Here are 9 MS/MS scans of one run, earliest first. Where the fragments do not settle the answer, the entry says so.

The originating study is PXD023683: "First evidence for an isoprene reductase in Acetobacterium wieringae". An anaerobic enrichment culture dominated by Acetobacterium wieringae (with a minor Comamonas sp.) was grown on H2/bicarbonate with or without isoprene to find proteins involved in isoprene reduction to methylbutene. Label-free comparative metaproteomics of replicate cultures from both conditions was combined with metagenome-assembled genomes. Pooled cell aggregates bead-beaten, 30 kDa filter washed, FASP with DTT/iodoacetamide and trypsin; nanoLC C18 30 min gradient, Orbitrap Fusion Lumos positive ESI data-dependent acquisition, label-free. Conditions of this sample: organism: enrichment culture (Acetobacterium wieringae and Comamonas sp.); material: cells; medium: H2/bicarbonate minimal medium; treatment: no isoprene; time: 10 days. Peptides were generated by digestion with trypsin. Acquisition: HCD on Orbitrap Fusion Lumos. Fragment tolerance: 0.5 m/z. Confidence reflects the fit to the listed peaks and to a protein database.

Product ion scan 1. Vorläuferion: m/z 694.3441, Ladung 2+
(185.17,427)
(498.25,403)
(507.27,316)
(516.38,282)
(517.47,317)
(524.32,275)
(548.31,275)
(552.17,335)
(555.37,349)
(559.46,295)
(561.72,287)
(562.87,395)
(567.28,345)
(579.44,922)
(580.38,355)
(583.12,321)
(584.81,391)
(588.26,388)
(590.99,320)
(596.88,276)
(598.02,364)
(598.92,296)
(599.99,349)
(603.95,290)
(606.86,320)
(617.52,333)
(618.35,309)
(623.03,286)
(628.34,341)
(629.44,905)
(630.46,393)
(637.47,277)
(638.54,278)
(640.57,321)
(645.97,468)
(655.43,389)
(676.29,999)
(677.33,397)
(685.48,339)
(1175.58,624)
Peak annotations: 629.44 (y5), 516.38 (y9++), 1175.58 (y11), 588.26 (y11++), 185.17 (a2), 685.48 (parent-H2O++), 630.46 (y5 M+1)
Candidate: IVGSAESDPKNN(+0.98)R
Probability correct: 65%
Other contenders: IVGSAESDPKN(+0.98)NR - 25%
Localization is not certain.
Measured neutral mass: 1386.674 Da

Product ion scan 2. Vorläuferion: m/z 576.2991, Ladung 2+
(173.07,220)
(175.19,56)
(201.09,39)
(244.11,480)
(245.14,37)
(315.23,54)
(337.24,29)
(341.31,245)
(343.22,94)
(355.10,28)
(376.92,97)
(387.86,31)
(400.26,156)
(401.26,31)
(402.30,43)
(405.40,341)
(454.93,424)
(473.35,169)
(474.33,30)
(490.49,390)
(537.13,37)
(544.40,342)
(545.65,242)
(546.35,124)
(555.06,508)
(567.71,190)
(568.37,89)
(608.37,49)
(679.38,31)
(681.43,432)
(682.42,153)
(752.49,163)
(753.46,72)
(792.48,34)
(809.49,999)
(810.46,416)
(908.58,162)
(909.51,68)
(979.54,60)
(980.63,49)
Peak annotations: 175.19 (y1), 402.30 (y3), 473.35 (y4), 544.40 (y5), 681.43 (y6), 341.31 (y6++), 752.49 (y7), 376.92 (y7++), 809.49 (y8), 405.40 (y8++), 908.58 (y9), 454.93 (y9++), 979.54 (y10), 490.49 (y10++), 173.07 (b1), 244.11 (b2), 343.22 (b3), 400.26 (b4), 608.37 (b6), 679.38 (b7), 792.48 (y8-NH3), 315.23 (a3), 401.26 (b4 M+1), 474.33 (y4 M+1), 682.42 (y6 M+1), 753.46 (y7 M+1), 810.46 (y8 M+1), 909.51 (y9 M+1)
Candidate: (+43.01)-EAVGAHAANIR
Probability correct: 90%
Cleavages seen: 9 of 10
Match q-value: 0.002
Measured neutral mass: 1150.584 Da

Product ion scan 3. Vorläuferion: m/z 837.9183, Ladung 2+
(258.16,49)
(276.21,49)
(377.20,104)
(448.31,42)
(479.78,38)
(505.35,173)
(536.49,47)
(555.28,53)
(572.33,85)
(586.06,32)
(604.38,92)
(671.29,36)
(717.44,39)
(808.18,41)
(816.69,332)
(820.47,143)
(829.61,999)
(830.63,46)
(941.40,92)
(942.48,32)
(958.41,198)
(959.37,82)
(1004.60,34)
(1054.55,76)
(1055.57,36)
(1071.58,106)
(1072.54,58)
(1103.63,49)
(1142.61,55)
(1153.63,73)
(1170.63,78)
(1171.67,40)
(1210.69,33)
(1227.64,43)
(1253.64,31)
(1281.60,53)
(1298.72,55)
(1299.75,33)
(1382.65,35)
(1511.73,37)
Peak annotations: 276.21 (y2), 377.20 (y3), 448.31 (y4), 505.35 (y5), 604.38 (y6), 717.44 (y7), 1004.60 (y10), 1103.63 (y11), 572.33 (b4), 671.29 (b5), 958.41 (b8), 479.78 (b8++), 1071.58 (b9), 1170.63 (b10), 1227.64 (b11), 1298.72 (b12), 258.16 (y2-H2O), 555.28 (b4-NH3), 941.40 (b8-NH3), 1054.55 (b9-NH3), 1153.63 (b10-NH3), 1210.69 (b11-NH3), 1281.60 (b12-NH3), 1382.65 (b13-NH3), 1511.73 (b14-NH3), 1142.61 (a10), 942.48 (b8-NH3 M+1), 959.37 (b8 M+1), 1055.57 (b9-NH3 M+1), 1072.54 (b9 M+1), 1171.67 (b10 M+1), 1299.75 (b12 M+1)
Candidate: (+43.01)-RQEDVSAEIVGATEK
Probability correct: 85%
Cleavages seen: 8 of 14
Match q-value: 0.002
Measured neutral mass: 1673.822 Da

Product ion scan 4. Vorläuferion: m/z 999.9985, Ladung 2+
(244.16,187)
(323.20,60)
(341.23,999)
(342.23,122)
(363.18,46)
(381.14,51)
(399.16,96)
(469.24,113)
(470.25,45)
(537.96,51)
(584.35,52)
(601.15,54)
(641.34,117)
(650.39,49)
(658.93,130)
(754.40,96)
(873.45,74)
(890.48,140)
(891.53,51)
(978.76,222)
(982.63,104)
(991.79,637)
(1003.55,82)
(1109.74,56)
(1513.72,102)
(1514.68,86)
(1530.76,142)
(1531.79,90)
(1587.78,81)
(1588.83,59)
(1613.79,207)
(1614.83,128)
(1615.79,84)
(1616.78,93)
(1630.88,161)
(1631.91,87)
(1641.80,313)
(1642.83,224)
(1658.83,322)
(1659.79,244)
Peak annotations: none
Candidate: unknown
Measured neutral mass: 1997.982 Da

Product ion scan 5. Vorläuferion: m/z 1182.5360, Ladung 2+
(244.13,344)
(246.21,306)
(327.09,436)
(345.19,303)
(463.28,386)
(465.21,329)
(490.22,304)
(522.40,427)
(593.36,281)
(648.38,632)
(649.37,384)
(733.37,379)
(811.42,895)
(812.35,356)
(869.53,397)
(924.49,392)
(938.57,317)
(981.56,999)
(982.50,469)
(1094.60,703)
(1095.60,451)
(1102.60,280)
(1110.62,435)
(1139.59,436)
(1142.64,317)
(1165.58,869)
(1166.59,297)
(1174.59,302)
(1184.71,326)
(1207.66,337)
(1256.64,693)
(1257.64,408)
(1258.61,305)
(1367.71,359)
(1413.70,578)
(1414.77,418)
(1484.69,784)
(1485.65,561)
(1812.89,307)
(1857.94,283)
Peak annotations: 463.28 (y5), 648.38 (y7), 811.42 (y8), 924.49 (y9), 981.56 (y10), 1094.60 (y11), 1207.66 (y12), 244.13 (b2), 345.19 (b3), 327.09 (b3-H2O), 490.22 (b4-H2O), 812.35 (y8 M+1), 982.50 (y10 M+1), 1095.60 (y11 M+1)
Candidate: NETYFDGNSEILGLYGQN(+0.98)GSGK
Probability correct: 80%
Measured neutral mass: 2363.057 Da

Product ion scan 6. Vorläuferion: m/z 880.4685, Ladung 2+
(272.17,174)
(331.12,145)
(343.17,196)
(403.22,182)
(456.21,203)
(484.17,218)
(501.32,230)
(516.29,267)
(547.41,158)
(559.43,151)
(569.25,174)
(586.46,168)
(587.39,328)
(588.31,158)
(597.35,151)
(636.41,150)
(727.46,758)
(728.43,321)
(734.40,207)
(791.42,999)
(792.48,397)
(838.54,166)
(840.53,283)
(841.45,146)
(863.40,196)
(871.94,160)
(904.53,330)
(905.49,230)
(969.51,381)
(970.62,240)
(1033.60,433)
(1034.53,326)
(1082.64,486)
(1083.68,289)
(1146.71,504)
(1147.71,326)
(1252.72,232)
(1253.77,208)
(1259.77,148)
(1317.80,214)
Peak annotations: 547.41 (y5), 791.42 (y7), 904.53 (y8), 1033.60 (y9), 1146.71 (y10), 1259.77 (y11), 343.17 (b3), 501.32 (b5), 727.46 (b7), 969.51 (b9), 484.17 (b5-NH3), 597.35 (b6-NH3), 838.54 (b8-H2O), 1252.72 (b12-H2O), 728.43 (b7 M+1), 792.48 (y7 M+1), 905.49 (y8 M+1), 970.62 (b9 M+1), 1034.53 (y9 M+1), 1147.71 (y10 M+1), 1253.77 (b12-H2O M+1)
Candidate: INN(+0.98)TGLLEIPM(+15.99)GTTLR
Probability correct: 50%
Other contenders: IN(+0.98)NTGLLEIPM(+15.99)GTTLR - 35%
Localization is not certain.
Measured neutral mass: 1758.922 Da

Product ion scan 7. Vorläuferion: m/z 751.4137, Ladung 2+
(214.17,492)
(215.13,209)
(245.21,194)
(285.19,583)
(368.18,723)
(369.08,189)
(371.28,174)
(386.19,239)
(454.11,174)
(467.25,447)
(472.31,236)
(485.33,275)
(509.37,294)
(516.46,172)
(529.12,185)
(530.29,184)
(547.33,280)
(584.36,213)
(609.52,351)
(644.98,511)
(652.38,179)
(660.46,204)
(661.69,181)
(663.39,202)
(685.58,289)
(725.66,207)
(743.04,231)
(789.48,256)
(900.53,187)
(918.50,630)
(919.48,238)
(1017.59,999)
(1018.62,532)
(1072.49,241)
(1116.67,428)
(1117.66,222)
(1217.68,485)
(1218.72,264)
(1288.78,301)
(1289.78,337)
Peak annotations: 547.33 (y5), 660.46 (y6), 789.48 (y7), 918.50 (y8), 1017.59 (y9), 509.37 (y9++), 1116.67 (y10), 1217.68 (y11), 609.52 (y11++), 1288.78 (y12), 644.98 (y12++), 214.17 (b2), 285.19 (b3), 386.19 (b4), 485.33 (b5), 584.36 (b6), 900.53 (y8-H2O), 685.58 (y13-H2O++), 368.18 (b4-H2O), 467.25 (b5-H2O), 369.08 (b4-H2O M+1), 919.48 (y8 M+1), 1018.62 (y9 M+1), 1117.66 (y10 M+1), 1218.72 (y11 M+1)
Candidate: (+43.01)-AVATVVEELKANSK
Probability correct: 85%
Cleavages seen: 8 of 13
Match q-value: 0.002
Measured neutral mass: 1500.813 Da

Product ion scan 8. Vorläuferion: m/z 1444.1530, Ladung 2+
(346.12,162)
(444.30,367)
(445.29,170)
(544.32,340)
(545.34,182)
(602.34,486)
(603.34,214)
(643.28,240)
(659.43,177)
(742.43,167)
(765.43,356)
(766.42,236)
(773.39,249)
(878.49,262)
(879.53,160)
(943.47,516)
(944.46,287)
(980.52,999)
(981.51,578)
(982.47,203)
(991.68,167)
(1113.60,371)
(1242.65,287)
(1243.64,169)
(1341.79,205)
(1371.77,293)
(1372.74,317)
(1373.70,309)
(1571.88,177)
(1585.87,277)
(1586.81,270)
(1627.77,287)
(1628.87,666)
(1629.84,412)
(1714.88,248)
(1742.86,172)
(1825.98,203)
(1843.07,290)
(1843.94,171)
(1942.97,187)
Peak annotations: 544.32 (y5), 659.43 (y6), 773.39 (y7), 943.47 (y9), 1113.60 (y11), 1242.65 (y12), 1371.77 (y13), 1585.87 (y15), 1714.88 (y16), 1843.07 (y17), 1825.98 (y17-NH3), 1627.77 (b15-H2O), 444.30 (a5), 944.46 (y9 M+1), 1243.64 (y12 M+1), 1586.81 (y15 M+1), 1843.94 (y17 M+1)
Candidate: GDMPASEEEVQETIEEGIGINN(+0.98)GWGPK
Probability correct: 85%
Cleavages seen: 10 of 26
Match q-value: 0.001
Measured neutral mass: 2886.291 Da

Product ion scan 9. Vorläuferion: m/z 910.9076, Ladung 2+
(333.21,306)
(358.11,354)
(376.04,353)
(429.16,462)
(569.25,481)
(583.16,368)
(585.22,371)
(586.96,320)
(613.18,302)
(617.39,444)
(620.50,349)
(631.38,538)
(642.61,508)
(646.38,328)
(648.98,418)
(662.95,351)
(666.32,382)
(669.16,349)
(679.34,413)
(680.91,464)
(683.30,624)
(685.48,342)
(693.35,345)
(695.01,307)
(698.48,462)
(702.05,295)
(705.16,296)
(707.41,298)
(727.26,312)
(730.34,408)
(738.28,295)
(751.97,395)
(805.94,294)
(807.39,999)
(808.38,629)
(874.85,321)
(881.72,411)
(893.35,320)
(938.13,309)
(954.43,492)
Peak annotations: none
Candidate: unknown
Measured neutral mass: 1819.801 Da